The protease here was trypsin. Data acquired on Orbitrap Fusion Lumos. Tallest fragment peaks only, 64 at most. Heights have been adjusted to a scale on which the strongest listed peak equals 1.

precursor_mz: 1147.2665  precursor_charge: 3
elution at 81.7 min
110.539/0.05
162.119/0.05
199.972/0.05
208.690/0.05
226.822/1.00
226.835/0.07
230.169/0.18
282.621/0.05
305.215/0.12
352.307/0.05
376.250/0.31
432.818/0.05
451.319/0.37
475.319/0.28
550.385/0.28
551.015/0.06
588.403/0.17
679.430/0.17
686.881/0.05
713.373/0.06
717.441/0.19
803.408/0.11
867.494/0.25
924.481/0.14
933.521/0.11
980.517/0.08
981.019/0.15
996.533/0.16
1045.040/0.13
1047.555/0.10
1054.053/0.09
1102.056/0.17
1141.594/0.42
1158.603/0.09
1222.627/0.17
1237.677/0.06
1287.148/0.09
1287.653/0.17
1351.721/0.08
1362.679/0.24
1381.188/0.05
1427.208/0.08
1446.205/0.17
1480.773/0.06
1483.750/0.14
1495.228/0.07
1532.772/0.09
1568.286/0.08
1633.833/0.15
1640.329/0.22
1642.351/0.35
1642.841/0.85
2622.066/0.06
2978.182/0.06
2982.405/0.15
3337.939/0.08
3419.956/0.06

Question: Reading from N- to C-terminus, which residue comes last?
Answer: The residue is lysine (K).

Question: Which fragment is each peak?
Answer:
cleaved tag	305.215
b1	376.250
y1	451.319
b2	475.319
y2	550.385
b3	588.403
y3	679.430
b4	717.441
b12^2	803.408
y5	867.494
b6	933.521
b15^2	980.517
b15^2 13C	981.019
y6	996.533
b16^2	1045.040
b7	1047.555
b17^2	1102.056
precursor-17^3	1141.594
b18^2	1158.603
b19^2	1222.627
y8	1237.677
b20^2	1287.148
b20^2 13C	1287.653
y9	1351.721
b22^2	1381.188
y10	1480.773
b24^2	1495.228
y24^2	1532.772

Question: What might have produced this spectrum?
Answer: {"[+304.2071]-AVIESENSAERDQLLENLQEGMEVK[+304.2071]": "secure, 99%"}